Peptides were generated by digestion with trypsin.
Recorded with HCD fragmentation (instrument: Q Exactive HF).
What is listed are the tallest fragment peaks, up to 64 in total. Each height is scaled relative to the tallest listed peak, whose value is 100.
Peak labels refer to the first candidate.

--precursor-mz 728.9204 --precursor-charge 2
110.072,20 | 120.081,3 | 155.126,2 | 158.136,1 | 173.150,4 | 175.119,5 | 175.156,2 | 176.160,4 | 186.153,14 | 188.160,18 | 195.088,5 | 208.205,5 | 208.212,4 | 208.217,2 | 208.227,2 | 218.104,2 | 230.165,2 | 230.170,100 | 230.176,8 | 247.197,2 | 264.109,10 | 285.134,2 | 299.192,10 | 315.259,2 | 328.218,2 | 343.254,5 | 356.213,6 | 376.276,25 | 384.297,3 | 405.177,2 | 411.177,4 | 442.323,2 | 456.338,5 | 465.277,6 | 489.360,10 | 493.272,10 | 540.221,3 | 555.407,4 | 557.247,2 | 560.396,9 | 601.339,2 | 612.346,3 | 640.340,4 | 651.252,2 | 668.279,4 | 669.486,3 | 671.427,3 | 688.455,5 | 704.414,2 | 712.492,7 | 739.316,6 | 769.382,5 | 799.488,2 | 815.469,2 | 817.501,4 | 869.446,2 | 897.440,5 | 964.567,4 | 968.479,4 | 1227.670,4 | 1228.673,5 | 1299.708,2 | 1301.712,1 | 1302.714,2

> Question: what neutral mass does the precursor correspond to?
1455.826 Da, which is the difference m/z − 1.00728 multiplied by 2.

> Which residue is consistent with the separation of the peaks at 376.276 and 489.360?
Observed 113.084, residue mass 113.084, matched to leucine or isoleucine (L/I).

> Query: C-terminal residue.
Lysine, symbol K.

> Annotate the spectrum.
376.276  y1
489.360  y2
560.396  y3
688.455  y4
817.501  y5
964.567  y6
299.192  b1
356.213  b2
493.272  b3
640.340  b4
769.382  b5
897.440  b6
968.479  b7
671.427  y4-NH3
799.488  y5-H2O
328.218  a2
465.277  a3
612.346  a4
869.446  a6
405.177  int(FEQ)
110.072  imm(H)
120.081  imm(F)
230.170  intact tag

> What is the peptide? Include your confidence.
(+229.16)-S(-18.01)GHFEQAIK(+229.16)
Confidence in the match: 90%

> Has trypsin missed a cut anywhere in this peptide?
No, none.

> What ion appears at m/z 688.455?
At m/z 688.455: y4, corresponding to the last 4 residues (QAIK), charge 1+.

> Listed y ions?
y1, y2, y3, y4, y5 and y6.